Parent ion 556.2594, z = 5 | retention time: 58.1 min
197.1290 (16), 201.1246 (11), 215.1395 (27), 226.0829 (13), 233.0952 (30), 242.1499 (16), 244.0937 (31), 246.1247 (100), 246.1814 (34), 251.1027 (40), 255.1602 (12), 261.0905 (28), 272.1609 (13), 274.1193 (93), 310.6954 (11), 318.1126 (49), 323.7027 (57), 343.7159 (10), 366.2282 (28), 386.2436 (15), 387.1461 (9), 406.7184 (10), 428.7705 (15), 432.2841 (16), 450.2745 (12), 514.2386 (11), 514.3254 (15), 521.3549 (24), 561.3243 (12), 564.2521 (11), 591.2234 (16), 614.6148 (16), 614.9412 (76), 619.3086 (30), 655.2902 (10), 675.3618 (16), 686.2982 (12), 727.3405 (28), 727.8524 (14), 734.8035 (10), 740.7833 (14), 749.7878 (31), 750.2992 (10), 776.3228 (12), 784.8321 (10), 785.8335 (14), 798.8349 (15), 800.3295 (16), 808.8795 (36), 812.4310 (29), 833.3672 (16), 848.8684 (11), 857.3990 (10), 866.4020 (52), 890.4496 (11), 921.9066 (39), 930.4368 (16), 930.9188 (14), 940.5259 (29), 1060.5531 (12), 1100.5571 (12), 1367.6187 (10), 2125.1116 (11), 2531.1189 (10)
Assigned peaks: 197.1290 -> int(LT-H2O), 215.1395 -> int(LT), 233.0952 -> int(ME-CO), 242.1499 -> int(LQ), 244.0937 -> int(QD), 246.1247 -> a2, 246.1814 -> y2, 251.1027 -> int(YS), 261.0905 -> int(ME), 272.1609 -> y5-H2O^2+, 274.1193 -> b2, 318.1126 -> int(MEG), 387.1461 -> b3-H2O, 406.7184 -> y7^2+, 432.2841 -> y4, 561.3243 -> y5, 591.2234 -> b5, 619.3086 -> y10^2+, 675.3618 -> y6, 686.2982 -> b6-H2O, 727.3405 -> y12^2+, 808.8795 -> y13^2+, 812.4310 -> y7, 857.3990 -> y14-H2O^2+, 866.4020 -> y14^2+, 921.9066 -> y15-NH3^2+, 930.4368 -> y15^2+, 940.5259 -> y8, 1100.5571 -> y9
Proposed sequence: SWMEGLTLQDYSEHC[Carbamidomethyl]KHNESVVK
Chance of being right: 0.99
Competing matches: none in contention
Error: +0.8 ppm
Intensity explained: 59%
Cleavages seen: 14 of 22
Protein match: 26S proteasome non-ATPase regulatory subunit 14 (PSMD14, O00487)
Residues: 224-246
Precursor neutral mass: 2776.261 Da

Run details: The sample under study is from Homo sapiens. Proteins were proteolysed with trypsin. The experiment used HCD for fragmentation.